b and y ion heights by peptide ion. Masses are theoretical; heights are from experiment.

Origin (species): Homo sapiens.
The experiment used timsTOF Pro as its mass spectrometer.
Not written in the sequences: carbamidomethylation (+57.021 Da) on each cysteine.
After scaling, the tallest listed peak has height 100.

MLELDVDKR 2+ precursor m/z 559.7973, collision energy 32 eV
245.132	56	b2
303.214	61	y2
374.174	67	b3
418.241	31	y3
487.258	30	b4
517.309	88	y4
602.285	46	b5
632.336	90	y5
745.420	82	y6
816.381	21	b7
874.463	62	y7
987.547	100	y8

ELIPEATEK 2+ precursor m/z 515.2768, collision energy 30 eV
243.134	52	b2
377.203	42	y3
448.240	40	y4
577.283	36	y5
674.336	100	y6
787.420	33	y7

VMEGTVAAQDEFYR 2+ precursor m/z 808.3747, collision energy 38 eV
338.182	54	y2
360.159	99	b3
417.180	42	b4
485.251	28	y3
518.228	44	b5
614.293	54	y4
617.296	43	b6
688.333	63	b7
729.320	29	y5
759.371	25	b8
857.379	34	y6
928.416	32	y7
999.453	100	y8
1002.456	33	b10
1098.521	27	y9
1199.569	39	y10
1256.591	41	y11
1385.633	21	y12

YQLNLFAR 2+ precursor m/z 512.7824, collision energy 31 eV
292.129	75	b2
393.224	52	y3
405.213	53	b3
506.309	40	y4
620.352	96	y5
632.340	69	b5
733.436	100	y6
861.494	74	y7

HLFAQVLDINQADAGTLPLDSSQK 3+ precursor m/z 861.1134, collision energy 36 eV
462.751	100	b8++
519.293	72	b9++
576.314	50	b10++
597.314	39	b5
640.343	64	b11++
675.862	67	b12++
696.383	38	b6
733.375	58	b13++
774.399	72	y7
797.405	68	b15++
809.467	46	b7
847.928	55	b16++
887.483	36	y8
904.471	60	b17++
924.494	45	b8
988.531	35	y9
1037.578	36	b9
1045.552	93	y10
1116.589	36	y11
1151.621	30	b10
1231.616	64	y12
1279.679	62	b11
1430.712	26	y14

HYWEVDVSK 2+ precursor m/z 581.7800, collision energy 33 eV
234.145	54	y2
301.130	62	b2
448.240	35	y4
487.209	49	b3
616.251	100	b4
676.351	48	y6
715.320	57	b5
830.347	51	b6
862.430	44	y7
929.415	55	b7
1016.447	52	b8
1025.494	18	y8

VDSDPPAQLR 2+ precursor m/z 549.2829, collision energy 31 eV
416.262	63	y3
487.299	100	y4
514.214	87	b5
584.352	56	y5
681.404	96	y6
796.431	58	y7
883.463	46	y8
923.447	54	b9
998.490	62	y9

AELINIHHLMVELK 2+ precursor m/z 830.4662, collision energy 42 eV
260.197	100	y2
314.171	23	b3
389.239	76	y3
427.255	58	b4
488.308	61	y4
541.298	70	b5
619.348	88	y5
654.382	56	b6
732.432	59	y6
791.441	59	b7
869.491	53	y7
928.500	30	b8
1006.550	72	y8
1041.584	32	b9
1119.634	57	y9
1233.677	15	y10
1271.693	53	b11
1400.735	8	b12

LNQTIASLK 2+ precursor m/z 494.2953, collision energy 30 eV
347.229	7	y3
418.266	36	y4
531.350	54	y5
632.398	100	y6
760.456	31	y7
841.478	43	b8
874.499	61	y8

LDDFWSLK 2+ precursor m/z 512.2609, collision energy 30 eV
229.118	18	b2
344.145	51	b3
491.214	18	b4
533.308	84	y4
680.377	100	y5
795.404	53	y6
910.430	63	y7

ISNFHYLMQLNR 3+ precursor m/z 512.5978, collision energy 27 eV
661.345	100	y5
711.851	93	y11++
762.357	37	b6
774.429	48	y6
937.492	79	y7
1006.482	87	b8
1074.551	15	y8

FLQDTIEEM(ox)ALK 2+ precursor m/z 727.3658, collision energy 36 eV
389.218	75	b3
478.269	53	y4
504.245	43	b4
605.293	100	b5
607.312	29	y5
718.377	67	b6
736.355	39	y6
849.439	55	y7
950.486	63	y8
976.462	32	b8
1065.513	60	y9
1193.572	74	y10

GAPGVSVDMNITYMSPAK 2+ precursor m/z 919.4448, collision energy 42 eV
283.140	39	b4
315.203	24	y3
382.208	53	b5
402.235	100	y4
469.241	23	b6
533.275	29	y5
568.309	37	b7
683.336	12	b8
696.339	32	y6
797.386	56	y7
814.376	27	b9
910.470	19	y8
928.419	24	b10
1024.513	16	y9
1041.503	24	b11
1142.551	23	b12
1155.554	20	y10
1270.581	22	y11
1305.614	33	b13
1456.681	53	y13
1612.771	32	y15

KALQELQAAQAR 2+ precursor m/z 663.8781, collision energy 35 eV
445.252	81	y4
516.289	70	y5
570.325	31	b5
644.347	97	y6
683.409	66	b6
757.432	46	y7
811.467	48	b7
882.504	65	b8
886.474	50	y8
1014.533	83	y9
1127.617	44	y10
1198.654	100	y11